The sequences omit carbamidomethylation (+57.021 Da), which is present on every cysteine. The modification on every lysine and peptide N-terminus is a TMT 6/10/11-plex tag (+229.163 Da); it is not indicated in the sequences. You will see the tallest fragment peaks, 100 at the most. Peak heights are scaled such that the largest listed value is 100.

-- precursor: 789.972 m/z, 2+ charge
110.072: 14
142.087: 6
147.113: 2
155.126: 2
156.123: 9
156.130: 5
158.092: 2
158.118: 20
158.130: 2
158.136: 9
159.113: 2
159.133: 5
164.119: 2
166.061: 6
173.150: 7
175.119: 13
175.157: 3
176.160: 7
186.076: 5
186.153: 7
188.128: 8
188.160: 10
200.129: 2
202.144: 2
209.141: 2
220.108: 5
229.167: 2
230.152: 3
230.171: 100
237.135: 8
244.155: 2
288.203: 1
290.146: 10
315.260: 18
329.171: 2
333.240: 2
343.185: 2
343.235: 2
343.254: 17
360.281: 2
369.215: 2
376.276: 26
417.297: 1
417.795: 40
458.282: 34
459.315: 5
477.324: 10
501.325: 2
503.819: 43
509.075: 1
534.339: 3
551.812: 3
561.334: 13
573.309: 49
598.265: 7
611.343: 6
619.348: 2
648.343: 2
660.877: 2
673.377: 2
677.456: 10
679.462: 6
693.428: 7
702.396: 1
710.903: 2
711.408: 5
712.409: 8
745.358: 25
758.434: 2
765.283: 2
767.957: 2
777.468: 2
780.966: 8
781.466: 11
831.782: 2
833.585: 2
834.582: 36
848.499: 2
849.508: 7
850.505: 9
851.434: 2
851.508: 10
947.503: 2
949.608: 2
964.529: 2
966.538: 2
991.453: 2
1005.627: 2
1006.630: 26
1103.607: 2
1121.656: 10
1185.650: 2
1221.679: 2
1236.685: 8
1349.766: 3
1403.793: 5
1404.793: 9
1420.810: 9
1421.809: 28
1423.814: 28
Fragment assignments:
intact tag 230.17
b_3 573.31
y_5^2 503.82
y_3 834.58
b_2 458.28
y_1 376.28
y_5 1006.63
b_5 745.36
a_1 315.26
b_1 343.25
y_6^2 561.33
prec-H2O^2 isotope 781.47
y_6 1121.66
y_2 477.32
prec-H2O^2 780.97
y_7 1236.69
y_2-H2O 459.32
b_6^2 551.81
b_7-H2O 1185.65
y_4 949.61
Leading candidate: IDDGDKTK
Confidence: 99%
Competing matches: -
Formula: C60[13C]12H122N13[15N]3O22 | Calculated mass: 1577.9233 Da | Bonds covered: 7 of 7 | Source protein: eIF5-mimic protein 1 (Bzw2, Q91VK1) | Location: 85-92 | Measured neutral mass: 1577.929 Da | Stretches of unproven order: none

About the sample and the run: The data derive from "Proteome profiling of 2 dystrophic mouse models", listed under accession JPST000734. Sample: Mus musculus. The sample: strain: C57BL/6 background; material: tibialis anterior muscle; health: mixed: healthy and Duchenne muscular dystrophy models; multiplexed genotypes: wild type, mdx, mdx52 (3 mice each); fraction: IEF fraction 41. The proteins were cleaved with trypsin. Fragment spectra were generated by HCD and measured on Q Exactive.